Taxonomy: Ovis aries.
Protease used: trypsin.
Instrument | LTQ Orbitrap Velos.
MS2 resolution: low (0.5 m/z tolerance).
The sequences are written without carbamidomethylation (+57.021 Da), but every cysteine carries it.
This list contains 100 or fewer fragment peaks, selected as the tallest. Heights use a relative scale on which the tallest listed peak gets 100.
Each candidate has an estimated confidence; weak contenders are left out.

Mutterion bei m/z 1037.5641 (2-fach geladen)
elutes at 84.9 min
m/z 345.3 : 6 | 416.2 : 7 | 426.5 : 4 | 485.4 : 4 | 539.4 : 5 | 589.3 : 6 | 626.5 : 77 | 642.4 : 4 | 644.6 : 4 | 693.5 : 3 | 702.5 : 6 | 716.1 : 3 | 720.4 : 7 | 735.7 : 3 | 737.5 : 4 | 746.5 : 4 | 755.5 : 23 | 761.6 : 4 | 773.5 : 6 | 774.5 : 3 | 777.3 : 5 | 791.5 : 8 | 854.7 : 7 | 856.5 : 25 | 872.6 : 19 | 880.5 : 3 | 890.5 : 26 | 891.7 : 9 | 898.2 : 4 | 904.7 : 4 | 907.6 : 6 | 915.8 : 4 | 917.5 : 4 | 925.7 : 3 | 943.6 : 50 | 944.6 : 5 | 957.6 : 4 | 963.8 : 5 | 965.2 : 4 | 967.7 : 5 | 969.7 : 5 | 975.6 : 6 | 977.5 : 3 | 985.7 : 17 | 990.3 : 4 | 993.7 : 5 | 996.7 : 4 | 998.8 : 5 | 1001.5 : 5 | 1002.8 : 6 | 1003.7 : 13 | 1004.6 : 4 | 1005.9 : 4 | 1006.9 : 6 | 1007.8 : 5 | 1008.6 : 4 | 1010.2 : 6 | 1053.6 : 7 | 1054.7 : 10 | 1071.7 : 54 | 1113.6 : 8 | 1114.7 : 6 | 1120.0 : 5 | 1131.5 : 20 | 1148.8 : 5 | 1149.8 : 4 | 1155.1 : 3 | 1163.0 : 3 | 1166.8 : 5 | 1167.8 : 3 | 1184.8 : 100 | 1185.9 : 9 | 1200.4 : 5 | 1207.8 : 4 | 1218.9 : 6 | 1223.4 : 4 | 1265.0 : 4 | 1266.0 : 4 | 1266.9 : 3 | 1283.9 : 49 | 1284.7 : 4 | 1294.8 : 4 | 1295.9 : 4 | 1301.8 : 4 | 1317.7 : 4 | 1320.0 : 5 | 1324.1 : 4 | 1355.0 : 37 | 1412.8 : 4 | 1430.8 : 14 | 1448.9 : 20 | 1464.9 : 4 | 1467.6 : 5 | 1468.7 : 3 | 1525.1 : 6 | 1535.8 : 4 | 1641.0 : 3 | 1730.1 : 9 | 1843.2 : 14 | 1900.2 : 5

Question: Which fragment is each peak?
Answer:
m/z 345.3: y3
m/z 416.2: y4
m/z 589.3: b6-H2O
m/z 626.5: y6
m/z 702.5: b7-H2O
m/z 720.4: b7
m/z 737.5: y7-H2O
m/z 755.5: y7
m/z 773.5: b8-H2O
m/z 791.5: b8
m/z 856.5: y8
m/z 872.6: b9-H2O
m/z 890.5: b9
m/z 925.7: y9-H2O
m/z 943.6: y9
m/z 944.6: y9 M+1
m/z 985.7: b10-H2O
m/z 1003.7: b10
m/z 1004.6: b10 M+1
m/z 1053.6: y10-H2O
m/z 1054.7: y10-NH3
m/z 1071.7: y10
m/z 1131.5: b11
m/z 1166.8: y11-H2O
m/z 1167.8: y11-H2O M+1
m/z 1184.8: y11
m/z 1185.9: y11 M+1
m/z 1283.9: y12
m/z 1284.7: y12 M+1
m/z 1301.8: b13-H2O
m/z 1355.0: y13
m/z 1430.8: b14-H2O
m/z 1448.9: b14
m/z 1525.1: y15
m/z 1641.0: b16-H2O
m/z 1730.1: b17
m/z 1843.2: b18
m/z 1900.2: b19

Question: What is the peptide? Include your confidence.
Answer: YELGSGLAVLQSTEPLALGR (prob. 99%)

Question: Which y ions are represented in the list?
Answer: y3, y4, y6, y7, y8, y9, y10, y11, y12, y13 and y15.

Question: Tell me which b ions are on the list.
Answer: b7, b8, b9, b10, b11, b14, b17, b18 and b19.

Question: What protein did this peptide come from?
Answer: Heparan sulfate proteoglycan 2 (HSPG2, A0AC11C1J8), residues 4026 to 4045; it is shared, with other genes numbering 1.